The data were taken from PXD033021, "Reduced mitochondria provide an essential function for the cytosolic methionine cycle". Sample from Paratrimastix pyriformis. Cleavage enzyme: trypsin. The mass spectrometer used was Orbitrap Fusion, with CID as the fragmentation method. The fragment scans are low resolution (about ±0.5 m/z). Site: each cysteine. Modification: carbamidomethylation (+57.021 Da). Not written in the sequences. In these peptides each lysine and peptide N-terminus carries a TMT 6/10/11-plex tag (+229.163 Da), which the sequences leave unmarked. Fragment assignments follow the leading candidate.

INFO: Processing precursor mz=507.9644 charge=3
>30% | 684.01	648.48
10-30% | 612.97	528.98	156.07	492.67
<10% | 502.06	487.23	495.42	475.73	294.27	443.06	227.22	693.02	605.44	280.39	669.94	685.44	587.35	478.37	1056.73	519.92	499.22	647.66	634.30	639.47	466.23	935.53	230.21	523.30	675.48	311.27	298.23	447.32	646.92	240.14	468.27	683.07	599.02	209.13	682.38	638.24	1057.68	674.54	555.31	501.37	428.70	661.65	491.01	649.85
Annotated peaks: 156.07 [y1] | 227.22 [y2] | 587.35 [b1] | 294.27 [b1(2+)] | 443.06 [b4(2+)] | 478.37 [b5(2+)] | 1056.73 [b6] | 528.98 [b6(2+)] | 612.97 [b8(2+)] | 648.48 [b9(2+)] | 684.01 [b10(2+)] | 519.92 [b6-H2O(2+)] | 639.47 [b9-H2O(2+)] | 502.06 [precursor-H2O(3+)] | 1057.68 [b6 13C]
Shortlist:
  KPAEATPAAAH	99%
Molecular formula: C62[13C]8H114N16[15N]2O19; Calculated mass: 1520.8717 Da; Intensity explained: 75%; Backbone bonds with an ion: 7 of 10; Protein match: Defective in cullin neddylation protein (PAPYR_403, A0ABQ8UZF0); Protein's organism: Paratrimastix pyriformis; Observed mass: 1520.871 Da; Order not shown by the fragments: P2-E4, P7-A8